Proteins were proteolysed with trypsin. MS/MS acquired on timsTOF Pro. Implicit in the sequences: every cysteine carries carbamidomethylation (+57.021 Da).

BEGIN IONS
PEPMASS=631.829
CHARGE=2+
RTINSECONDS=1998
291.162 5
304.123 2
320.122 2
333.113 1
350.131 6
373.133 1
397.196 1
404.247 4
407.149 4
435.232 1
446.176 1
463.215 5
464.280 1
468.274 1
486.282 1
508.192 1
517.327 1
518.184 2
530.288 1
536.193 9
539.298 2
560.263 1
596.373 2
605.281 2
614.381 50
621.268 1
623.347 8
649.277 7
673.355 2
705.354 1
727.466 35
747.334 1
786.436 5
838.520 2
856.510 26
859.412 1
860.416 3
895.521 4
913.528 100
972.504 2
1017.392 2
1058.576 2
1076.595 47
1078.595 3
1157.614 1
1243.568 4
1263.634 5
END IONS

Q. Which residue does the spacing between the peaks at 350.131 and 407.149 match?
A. It works out to 57.018, which fits glycine (G) (residue mass 57.021).

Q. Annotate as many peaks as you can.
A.
* 913.53 = y9+
* 614.38 = y6+
* 1076.60 = y10+
* 727.47 = y7+
* 856.51 = y8+
* 536.19 = b5+
* 649.28 = b6+
* 350.13 = b3+
* 463.22 = YGEL internal
* 291.16 = y3+
* 895.52 = y9-H2O+
* 404.25 = y4+
* 407.15 = b4+
* 518.18 = b5-H2O+
* 1058.58 = y10-H2O+
* 972.50 = b9+
* 596.37 = y6-H2O+
* 468.27 = PLIGS internal
* 859.41 = b8+
* 517.33 = y5+
* 530.29 = y10-NH3++

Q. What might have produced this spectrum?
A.
1. DAYGELPLIGSK (0.99)

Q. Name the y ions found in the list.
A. y3, y4, y5, y6, y7, y8, y9 and y10.

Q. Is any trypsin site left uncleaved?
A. Zero.

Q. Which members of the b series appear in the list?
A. b3, b4, b5, b6, b8 and b9.